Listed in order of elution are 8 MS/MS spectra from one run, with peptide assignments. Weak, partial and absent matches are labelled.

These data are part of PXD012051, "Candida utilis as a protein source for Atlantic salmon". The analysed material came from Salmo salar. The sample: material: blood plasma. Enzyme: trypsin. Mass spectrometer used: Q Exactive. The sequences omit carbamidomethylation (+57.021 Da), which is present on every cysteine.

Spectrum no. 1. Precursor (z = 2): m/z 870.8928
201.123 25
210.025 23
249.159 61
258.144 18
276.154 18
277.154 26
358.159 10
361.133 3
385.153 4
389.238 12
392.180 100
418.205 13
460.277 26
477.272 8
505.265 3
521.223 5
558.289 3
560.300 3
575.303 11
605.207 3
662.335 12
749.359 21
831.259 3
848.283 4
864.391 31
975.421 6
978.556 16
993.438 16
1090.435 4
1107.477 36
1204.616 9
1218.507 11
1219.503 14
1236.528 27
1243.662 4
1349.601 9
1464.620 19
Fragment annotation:
| m/z | ion |
|---|---|
| 276.154 | y2 |
| 389.238 | y3 |
| 460.277 | y4 |
| 575.303 | y5 |
| 662.335 | y6 |
| 749.359 | y7 |
| 864.391 | y8 |
| 993.438 | y9 |
| 1107.477 | y10 |
| 1236.528 | y11 |
| 1349.601 | y12 |
| 1464.620 | y13 |
| 277.154 | b2 |
| 392.180 | b3 |
| 505.265 | b4 |
| 258.144 | y2-18 |
| 975.421 | y9-18 |
| 1218.507 | y11-18 |
| 1219.503 | y11-17 |
| 249.159 | a2 |
| 477.272 | a4 |
| 358.159 | internal DIE |
| 361.133 | internal SSDA |
| 521.223 | internal YDIE |
Putative IDs: {"LYDIENEDSSDAIEK": "75%"}

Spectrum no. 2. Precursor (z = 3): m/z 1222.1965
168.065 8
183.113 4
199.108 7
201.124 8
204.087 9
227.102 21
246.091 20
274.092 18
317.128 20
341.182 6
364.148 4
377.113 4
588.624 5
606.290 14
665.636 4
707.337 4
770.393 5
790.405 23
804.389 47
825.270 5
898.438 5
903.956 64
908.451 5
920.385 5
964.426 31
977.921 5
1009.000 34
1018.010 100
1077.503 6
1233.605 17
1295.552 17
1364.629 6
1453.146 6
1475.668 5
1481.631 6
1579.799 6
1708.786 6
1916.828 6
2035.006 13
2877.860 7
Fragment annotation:
| m/z | ion |
|---|---|
| 606.290 | y5 |
| 707.337 | y6 |
| 804.389 | y7 |
| 964.426 | y8 |
| 1077.503 | y9 |
| 1233.605 | y11 |
| 1364.629 | y12 |
| 1708.786 | y15 |
| 1475.668 | y13-17 |
| 317.128 | internal QMG |
Putative IDs: {"GTEQEKEEQPEAGGCTH[Oxidation]ASEQMGVLCPTGCELK as its M+1 isotope": "50%", "GTEQEKEEQP[Oxidation]EAGGCTHASEQMGVLCPTGCELK as its M+1 isotope": "35%"}
The fragments leave the site open.
Source protein: Fibrinogen beta chain (LOC106590856, A0A1S3QC25) | Position in protein: 77-109

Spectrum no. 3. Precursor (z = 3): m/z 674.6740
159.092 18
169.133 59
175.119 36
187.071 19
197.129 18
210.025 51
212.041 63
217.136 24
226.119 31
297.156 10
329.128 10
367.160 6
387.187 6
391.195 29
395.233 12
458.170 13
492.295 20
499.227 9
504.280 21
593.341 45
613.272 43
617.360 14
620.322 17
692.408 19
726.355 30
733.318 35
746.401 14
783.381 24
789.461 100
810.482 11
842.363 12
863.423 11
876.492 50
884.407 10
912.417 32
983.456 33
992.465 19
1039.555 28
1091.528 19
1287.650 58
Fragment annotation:
| m/z | ion |
|---|---|
| 175.119 | y1 |
| 492.295 | y4 |
| 593.341 | y5 |
| 692.408 | y6 |
| 789.461 | y7 |
| 395.233 | y7^2 |
| 876.492 | y8 |
| 1039.555 | y9 |
| 620.322 | y11^2 |
| 499.227 | b4 |
| 613.272 | b5 |
| 726.355 | b6 |
| 783.381 | b7 |
| 912.417 | b8 |
| 983.456 | b9 |
| 169.133 | internal PV-28 |
| 187.071 | internal GE |
| 197.129 | internal PV |
Putative IDs: {"HVFN[Deamidated]NIGEAYSPVTGIFR": "85%", "HVFNN[Deamidated]IGEAYSPVTGIFR": "10%"}
The fragments leave the site open.
Modified residues: deamidation on N4 | Formula: C93H136N24O27 | Mass error: -0.2 ppm | Share of listed intensity explained: 55% | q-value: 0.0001

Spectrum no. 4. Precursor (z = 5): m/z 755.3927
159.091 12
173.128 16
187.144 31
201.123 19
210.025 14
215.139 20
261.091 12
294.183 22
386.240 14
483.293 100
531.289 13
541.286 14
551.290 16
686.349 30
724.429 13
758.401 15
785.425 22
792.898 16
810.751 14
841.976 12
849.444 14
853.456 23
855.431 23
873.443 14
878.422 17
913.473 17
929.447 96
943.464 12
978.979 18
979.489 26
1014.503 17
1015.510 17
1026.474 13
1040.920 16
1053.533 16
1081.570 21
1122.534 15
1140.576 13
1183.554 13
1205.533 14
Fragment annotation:
| m/z | ion |
|---|---|
| 386.240 | y4 |
| 483.293 | y5 |
| 724.429 | y7 |
| 686.349 | y32^5 |
| 792.898 | b14^2 |
| 929.447 | b17^2 |
| 978.979 | b18^2 |
| 1014.503 | b19^2 |
| 201.123 | y2-17 |
| 979.489 | b18^2 M+1 |
Putative IDs: {"KSQLGQDVNDRITESADVASQYAISLQEQLPPAAK as its M+2 isotope": "30%", "KSQLGQDVNDRITESADVASQYAISIQEQLPPAAK as its M+2 isotope": "30%"}
These differ only by I and L, which have the same mass.

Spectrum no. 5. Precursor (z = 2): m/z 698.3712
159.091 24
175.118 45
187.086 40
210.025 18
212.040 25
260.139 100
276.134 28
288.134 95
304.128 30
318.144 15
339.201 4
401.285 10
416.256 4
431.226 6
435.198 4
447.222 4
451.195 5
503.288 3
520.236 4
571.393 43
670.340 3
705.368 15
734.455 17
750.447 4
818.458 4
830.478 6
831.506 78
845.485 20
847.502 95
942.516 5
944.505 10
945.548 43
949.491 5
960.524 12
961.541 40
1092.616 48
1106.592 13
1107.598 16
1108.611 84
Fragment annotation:
| m/z | ion |
|---|---|
| 175.118 | y1 |
| 401.285 | y3 |
| 571.393 | y5 |
| 734.455 | y6 |
| 847.502 | y7 |
| 961.541 | y8 |
| 1108.611 | y9 |
| 288.134 | b2 |
| 435.198 | b3 |
| 830.478 | y7-17 |
| 944.505 | y8-17 |
| 260.139 | a2 |
| 447.222 | internal P[Oxidation]YGL |
| 159.091 | Imm-W |
Putative IDs: {"TWFNP[Oxidation]YGLIIR": "40%", "TW[Oxidation]FNPYGLIIR": "35%"}
The fragments leave the site open.

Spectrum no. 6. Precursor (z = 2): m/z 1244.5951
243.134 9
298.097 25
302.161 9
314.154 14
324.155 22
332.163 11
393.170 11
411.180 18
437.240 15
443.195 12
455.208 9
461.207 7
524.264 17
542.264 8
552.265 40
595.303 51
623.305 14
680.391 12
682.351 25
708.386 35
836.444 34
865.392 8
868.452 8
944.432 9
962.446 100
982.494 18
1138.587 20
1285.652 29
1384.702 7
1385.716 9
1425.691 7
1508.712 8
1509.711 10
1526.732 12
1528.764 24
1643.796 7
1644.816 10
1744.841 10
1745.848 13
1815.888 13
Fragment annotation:
| m/z | ion |
|---|---|
| 865.392 | y8 |
| 962.446 | y9 |
| 298.097 | b2 |
| 411.180 | b3 |
| 524.264 | b4 |
| 595.303 | b5 |
| 708.386 | b6 |
| 836.444 | b7 |
| 1425.691 | b12 |
| 1526.732 | b13 |
| 944.432 | y9-18 |
| 393.170 | b3-18 |
| 1508.712 | b13-18 |
| 1509.711 | b13-17 |
| 680.391 | a6 |
| 243.134 | internal EL |
| 324.155 | internal PPE |
| 437.240 | internal PPEL |
| 552.265 | internal PPELD |
| 623.305 | internal PPELDA |
Putative IDs: {"HCILAIQPDTEFTPPELDASSF": "90%"}
Modified residues: only the fixed ones | Formula: C111H166N26O37S | Mass error: +5.2 ppm | Share of listed intensity explained: 64% | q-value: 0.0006

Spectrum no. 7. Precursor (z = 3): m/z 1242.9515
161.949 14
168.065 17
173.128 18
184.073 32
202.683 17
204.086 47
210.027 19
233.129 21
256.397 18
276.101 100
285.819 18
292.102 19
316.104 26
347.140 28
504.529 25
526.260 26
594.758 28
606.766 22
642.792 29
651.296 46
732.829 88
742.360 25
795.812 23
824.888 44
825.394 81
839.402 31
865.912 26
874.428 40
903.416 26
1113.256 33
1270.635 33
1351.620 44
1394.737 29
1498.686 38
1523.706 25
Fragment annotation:
| m/z | ion |
|---|---|
| 1351.620 | y13 |
| 1523.706 | y15 |
| 594.758 | b10^2 |
| 651.296 | b11^2 |
| 732.829 | b12^2 |
| 824.888 | b14^2 |
| 874.428 | b15^2 |
| 642.792 | b11-17^2 |
| 865.912 | b15-17^2 |
| 825.394 | b14^2 M+1 |
Putative IDs: {"QSIQHMEGYNLYIAVIVLETASGDLEEAESTSVK as its M+2 isotope": "60%"}

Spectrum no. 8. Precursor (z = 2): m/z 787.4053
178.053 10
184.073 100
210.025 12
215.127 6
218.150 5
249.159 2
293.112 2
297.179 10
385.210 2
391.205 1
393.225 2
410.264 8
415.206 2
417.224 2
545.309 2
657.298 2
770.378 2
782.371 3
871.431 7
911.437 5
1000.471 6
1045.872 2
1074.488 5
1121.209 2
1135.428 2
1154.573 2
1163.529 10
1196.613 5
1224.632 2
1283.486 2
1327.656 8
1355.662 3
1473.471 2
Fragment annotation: none
Putative IDs: unknown